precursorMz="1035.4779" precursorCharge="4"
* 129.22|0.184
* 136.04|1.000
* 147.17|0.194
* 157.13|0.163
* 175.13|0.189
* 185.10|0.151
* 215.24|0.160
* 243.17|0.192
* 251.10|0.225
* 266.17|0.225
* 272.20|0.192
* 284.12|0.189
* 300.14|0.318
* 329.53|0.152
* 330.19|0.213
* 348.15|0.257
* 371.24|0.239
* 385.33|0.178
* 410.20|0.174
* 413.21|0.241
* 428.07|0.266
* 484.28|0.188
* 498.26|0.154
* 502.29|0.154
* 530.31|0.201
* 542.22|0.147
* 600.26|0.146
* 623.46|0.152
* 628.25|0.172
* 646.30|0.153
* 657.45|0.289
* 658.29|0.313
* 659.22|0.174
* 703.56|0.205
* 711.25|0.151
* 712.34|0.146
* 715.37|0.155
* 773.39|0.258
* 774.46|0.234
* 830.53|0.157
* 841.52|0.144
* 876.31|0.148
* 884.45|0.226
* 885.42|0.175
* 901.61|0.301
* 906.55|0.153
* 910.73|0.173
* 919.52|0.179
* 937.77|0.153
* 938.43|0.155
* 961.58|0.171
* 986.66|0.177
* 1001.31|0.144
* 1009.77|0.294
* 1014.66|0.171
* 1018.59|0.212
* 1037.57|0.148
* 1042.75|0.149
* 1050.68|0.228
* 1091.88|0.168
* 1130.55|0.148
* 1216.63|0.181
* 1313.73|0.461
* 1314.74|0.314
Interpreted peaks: no assignments
Top hit: unidentified
Precursor neutral mass: 4137.882 Da

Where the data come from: Species of origin: Mus musculus. The peptides were measured on Orbitrap Fusion Lumos. Fragment tolerance: 0.5 m/z.